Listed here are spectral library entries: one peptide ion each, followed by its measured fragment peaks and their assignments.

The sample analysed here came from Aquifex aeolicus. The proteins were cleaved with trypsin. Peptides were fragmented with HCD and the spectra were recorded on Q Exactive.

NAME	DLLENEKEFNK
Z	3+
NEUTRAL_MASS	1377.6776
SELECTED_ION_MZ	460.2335
156.1019; 49
175.1191; 35
183.1129; 97
184.0966; 26
187.1077; 219
187.1435; 36
199.1800; 31
201.1233; 999 "a2"
215.1037; 59
215.1388; 178 "int. LE-CO"
226.0830; 25 "int. EN-H2O"
226.1186; 33
229.1181; 142 "b2"
243.1334; 110 "int. LE"
244.0930; 36 "int. EN"
244.1318; 23 "y2-NH3"
261.1555; 51 "y2"
276.1676; 26
375.2346; 37
408.2239; 49 "y3"
454.7267; 86 "y7^2"
488.3214; 25
501.2316; 28 "int. ENEK"
510.2430; 165 "y8-H2O^2"
519.2490; 157 "y8^2"
537.2660; 61 "y4"
567.2781; 27 "b5-H2O"
575.3516; 83
575.7901; 273 "y9^2"
588.3347; 38
665.3607; 70 "y5"
686.3855; 24
704.3932; 180
794.3986; 43 "y6"
819.4318; 24
890.4283; 28 "y7-H2O"
891.4218; 66 "y7-NH3"
908.4467; 149 "y7"
1020.4719; 26 "y8-NH3"
1037.4860; 48 "y8"
How sure: 99%

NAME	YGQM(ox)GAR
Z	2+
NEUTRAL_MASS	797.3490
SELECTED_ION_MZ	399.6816
175.0152; 506
175.0294; 155
199.0731; 310
221.0929; 152 "b2"
249.1274; 205
303.1774; 432 "y3"
386.2158; 182 "y4-CH4SO"
417.0179; 230
418.9958; 190
450.2126; 449 "y4"
514.2761; 178 "y5-CH4SO"
571.2978; 978 "y6-CH4SO"
578.2661; 221 "y5"
598.1765; 159
618.2618; 156 "y6-NH3"
635.2948; 999 "y6"
637.2787; 159
How sure: 99%